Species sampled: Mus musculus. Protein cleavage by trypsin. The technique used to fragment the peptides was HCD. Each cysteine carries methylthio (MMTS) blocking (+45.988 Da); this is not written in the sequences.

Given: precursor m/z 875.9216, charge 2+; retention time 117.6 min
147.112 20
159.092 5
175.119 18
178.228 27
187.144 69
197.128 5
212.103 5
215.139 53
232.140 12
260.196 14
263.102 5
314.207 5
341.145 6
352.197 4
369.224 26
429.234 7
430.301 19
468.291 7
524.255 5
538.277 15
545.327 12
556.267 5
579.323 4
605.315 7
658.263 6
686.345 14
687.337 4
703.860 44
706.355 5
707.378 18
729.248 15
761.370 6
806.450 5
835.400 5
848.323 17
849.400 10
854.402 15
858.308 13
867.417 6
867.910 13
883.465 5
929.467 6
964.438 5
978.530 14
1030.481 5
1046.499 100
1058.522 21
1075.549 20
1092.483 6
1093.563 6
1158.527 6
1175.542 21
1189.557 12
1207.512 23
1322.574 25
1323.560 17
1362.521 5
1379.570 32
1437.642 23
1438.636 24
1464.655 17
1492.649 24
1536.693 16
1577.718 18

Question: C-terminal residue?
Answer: Lysine [K].

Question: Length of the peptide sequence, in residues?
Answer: Length: 15 residues.

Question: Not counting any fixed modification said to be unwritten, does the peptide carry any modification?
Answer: No.

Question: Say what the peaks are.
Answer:
- y1, 147.112
- a2, 187.144
- b2-H2O, 197.128
- b2, 215.139
- b3, 314.207
- int(EPN), 341.145
- b4, 429.234
- y5, 605.315
- int(PNETTD), 658.263
- b6-H2O, 687.337
- y6, 706.355
- y7, 835.400
- parent-NH3++, 867.417
- y9, 1046.499
- y10, 1175.542
- y12, 1437.642
- y12 isotope, 1438.636
- y13, 1536.693

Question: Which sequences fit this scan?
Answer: TIVDFEPNETTDLEK, probability 98%

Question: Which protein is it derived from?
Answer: Probable helicase with zinc finger domain (Helz, Q6DFV5), residues 412 to 426.

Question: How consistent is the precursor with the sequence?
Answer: Theoretical m/z 875.9227; mass error -1.3 ppm.

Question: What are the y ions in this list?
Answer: y1, y5, y6, y7, y9, y10, y12 and y13.

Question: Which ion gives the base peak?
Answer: The peak at m/z 1046.499 belongs to y9, i.e. the last 9 residues (PNETTDLEK), charge 1+.